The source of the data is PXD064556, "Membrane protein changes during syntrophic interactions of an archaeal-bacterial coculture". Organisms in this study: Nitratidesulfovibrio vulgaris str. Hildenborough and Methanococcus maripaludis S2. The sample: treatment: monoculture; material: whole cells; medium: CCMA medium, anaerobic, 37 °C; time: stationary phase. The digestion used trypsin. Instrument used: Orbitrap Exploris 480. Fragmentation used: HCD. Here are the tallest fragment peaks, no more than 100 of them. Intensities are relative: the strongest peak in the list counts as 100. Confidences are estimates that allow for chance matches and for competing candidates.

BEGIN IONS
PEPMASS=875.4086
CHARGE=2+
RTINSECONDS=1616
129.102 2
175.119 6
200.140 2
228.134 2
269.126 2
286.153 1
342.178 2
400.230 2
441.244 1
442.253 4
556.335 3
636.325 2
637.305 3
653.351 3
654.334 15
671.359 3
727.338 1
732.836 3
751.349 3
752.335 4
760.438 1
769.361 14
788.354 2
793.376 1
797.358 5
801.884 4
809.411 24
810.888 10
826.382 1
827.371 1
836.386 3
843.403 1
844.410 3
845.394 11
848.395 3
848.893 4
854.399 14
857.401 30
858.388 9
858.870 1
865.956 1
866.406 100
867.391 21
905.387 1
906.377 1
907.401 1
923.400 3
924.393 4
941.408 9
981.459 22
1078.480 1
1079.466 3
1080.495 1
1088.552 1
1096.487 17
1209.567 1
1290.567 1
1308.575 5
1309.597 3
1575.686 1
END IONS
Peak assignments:
175.119	y1
809.411	y5
981.459	y7
1096.487	y8
1308.575	y10
732.836	y11++
810.888	y12++
286.153	b2
442.253	b3
654.334	b5
769.361	b6
826.382	b7
941.408	b8
788.354	b12++
1078.480	y8-H2O
1079.466	y8-NH3
1290.567	y10-H2O
801.884	y12-H2O++
269.126	b2-NH3
636.325	b5-H2O
637.305	b5-NH3
751.349	b6-H2O
752.335	b6-NH3
923.400	b8-H2O
866.406	parent-H2O++
Ranking:
#1 ERRPDDGDWWYVR (99%)
Chemical formula: C78H108N24O23
Monoisotopic mass: 1748.8019 Da
Mass error: +0.4 ppm
Intensity explained: 64%
Species: Methanococcus maripaludis
Neutral mass: 1748.803 Da